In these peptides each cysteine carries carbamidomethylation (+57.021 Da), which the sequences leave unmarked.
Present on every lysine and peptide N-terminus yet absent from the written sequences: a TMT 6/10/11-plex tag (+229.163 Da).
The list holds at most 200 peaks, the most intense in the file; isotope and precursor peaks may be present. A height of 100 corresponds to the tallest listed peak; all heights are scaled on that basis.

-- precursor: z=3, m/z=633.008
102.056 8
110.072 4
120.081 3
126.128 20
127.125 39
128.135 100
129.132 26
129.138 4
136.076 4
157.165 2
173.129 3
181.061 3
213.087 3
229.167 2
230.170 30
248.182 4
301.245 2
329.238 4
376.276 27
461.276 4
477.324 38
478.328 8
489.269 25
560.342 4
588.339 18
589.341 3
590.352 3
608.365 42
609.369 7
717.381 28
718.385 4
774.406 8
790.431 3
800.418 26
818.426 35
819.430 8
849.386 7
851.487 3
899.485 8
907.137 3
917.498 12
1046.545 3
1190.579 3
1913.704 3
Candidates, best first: {"VCVETVESGVMTK": "secure"}
Calculated monoisotopic mass: 1896.0102 Da
Bond coverage: 10 of 12
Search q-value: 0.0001
From protein: Isocitrate dehydrogenase [NADP] (idh2, Q7ZUP6)
Protein's organism: Danio rerio
Observed mass: 1896.002 Da
Residues whose order the peaks leave open: S8-V10
Peak assignments: imm E 102.056, reporter ion 126.128, reporter ion 127.125, reporter ion 128.135, reporter ion 129.132, reporter ion 129.138, whole tag 230.170, a1 301.245, b1 329.238, y1 376.276, a2 461.276, y2 477.324, y2 13C 478.328, b2 489.269, a3 560.342, b3 588.339, b3 13C 589.341, y3-H2O 590.352, y3 608.365, y3 13C 609.369, b4 717.381, b4 13C 718.385, a5 790.431, b5-H2O 800.418, b5 818.426, b5 13C 819.430, y6 851.487, b6-H2O 899.485, b6 917.498, b7 1046.545

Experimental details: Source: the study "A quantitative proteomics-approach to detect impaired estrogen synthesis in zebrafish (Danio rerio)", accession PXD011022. Species of origin: Danio rerio. Zebrafish were exposed for 21 days to the aromatase inhibitor fadrozole at 0, 0.1, 1 and 10 µg/L in a fish short-term reproduction assay to link aromatase inhibition with reproductive effects. Liver and gonad proteomes of each sex were quantified by TMT-6plex, with the dose groups and replicates pooled into one multiplexed run per tissue. Experimental condition: material: liver; time: 21 days exposure. For digestion, trypsin was used. Mass spectrometer: Q Exactive.